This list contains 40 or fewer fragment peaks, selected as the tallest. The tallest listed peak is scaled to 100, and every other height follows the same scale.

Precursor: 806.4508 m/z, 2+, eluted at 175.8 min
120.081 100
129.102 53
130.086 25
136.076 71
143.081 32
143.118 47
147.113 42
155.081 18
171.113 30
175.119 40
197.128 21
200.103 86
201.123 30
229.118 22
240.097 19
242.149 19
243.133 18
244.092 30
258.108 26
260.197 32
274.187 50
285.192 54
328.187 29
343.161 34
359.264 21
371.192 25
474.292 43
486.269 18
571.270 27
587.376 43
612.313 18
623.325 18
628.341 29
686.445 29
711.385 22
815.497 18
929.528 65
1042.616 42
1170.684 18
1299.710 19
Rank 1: AAGLEQLNEVLDVIK 99%
PTMs: none
Elemental formula: C71H122N18O24
Calculated monoisotopic mass: 1610.8879 Da
Precursor error: -0.6 ppm
Bond coverage: 11 of 14
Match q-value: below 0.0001
Protein: Eukaryotic translation initiation factor 2 subunit 1 (Q95W35)
Location: 243-257
Protein's organism: Schistosoma mansoni
Marked peaks:
b3 200.103
y8 929.528
y1-H2O 129.102
y4 474.292
y5 587.376
y9 1042.616
y1 147.113
int. NEV 343.161
y2 260.197
b2 143.081
int. VLD 328.187
y6 686.445
y1-NH3 130.086
int. LEQ 371.192
y3 359.264
int. AGL 242.149
y11 1299.710

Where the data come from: Material from Schistosoma mansoni was analysed. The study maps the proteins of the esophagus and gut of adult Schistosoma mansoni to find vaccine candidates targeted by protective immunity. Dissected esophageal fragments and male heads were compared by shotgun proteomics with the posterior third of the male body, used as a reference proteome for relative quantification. The digest was prepared with trypsin.